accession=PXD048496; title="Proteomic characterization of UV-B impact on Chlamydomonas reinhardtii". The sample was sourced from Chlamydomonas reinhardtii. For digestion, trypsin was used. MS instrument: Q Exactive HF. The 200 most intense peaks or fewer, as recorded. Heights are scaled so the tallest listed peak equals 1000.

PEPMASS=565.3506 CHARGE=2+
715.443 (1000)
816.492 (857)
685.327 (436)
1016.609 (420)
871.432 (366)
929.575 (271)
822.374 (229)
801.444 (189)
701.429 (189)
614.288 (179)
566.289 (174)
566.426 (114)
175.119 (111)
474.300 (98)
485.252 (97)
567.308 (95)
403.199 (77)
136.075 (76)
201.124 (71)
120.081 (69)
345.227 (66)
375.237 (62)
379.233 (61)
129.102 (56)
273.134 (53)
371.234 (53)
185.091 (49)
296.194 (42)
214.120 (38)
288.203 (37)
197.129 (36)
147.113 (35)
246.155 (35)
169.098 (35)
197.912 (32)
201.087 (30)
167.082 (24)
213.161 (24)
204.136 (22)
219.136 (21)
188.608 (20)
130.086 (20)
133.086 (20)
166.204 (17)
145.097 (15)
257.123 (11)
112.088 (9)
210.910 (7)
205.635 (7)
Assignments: y1 +R at 175.119; y2 +A at 246.155; y3 +V at 345.227; y7 at 715.443; y8 +T at 816.492; y9 +L at 929.575; y10 +S at 1016.609; b2 +LS at 201.124; b3-H2O at 296.194; internal-LV at 213.161; R-NH3 immonium at 112.088
Rank 1: LSLTGTLVVAR (99%)
Modifications: none
Formula: C50H92N14O15
Share of listed intensity explained: 48%
Cleavages seen: 7 of 10
Protein match: fumarate hydratase (CHLRE_06g254400v5, A8HYA9)
Protein positions: 432-442